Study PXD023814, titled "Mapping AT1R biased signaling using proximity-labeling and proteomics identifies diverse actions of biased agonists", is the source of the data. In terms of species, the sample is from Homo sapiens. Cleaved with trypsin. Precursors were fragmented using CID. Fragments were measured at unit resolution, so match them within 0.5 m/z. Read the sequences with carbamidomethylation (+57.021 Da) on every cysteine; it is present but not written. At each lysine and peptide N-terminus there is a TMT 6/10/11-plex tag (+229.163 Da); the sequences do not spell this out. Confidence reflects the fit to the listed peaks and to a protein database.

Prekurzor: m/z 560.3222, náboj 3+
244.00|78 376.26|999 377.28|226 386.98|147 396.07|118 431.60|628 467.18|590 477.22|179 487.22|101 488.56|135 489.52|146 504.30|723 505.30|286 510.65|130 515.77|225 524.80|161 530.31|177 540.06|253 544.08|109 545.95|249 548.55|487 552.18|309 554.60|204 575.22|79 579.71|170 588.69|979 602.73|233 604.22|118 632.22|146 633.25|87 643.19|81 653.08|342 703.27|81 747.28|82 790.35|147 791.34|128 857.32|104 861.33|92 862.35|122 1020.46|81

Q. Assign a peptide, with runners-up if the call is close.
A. FQVSVAADGAQK (99%)

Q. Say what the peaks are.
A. y1 (376.26); y2 (504.30); y3 (575.22); y5 (747.28); b3 (604.22); b5 (790.35); b6(2+) (431.60); b7(2+) (467.18); b10(2+) (588.69); a2 (477.22); b2-18 or y2-17 (487.22); precursor-18(3+) (554.60)

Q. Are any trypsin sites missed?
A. No, none.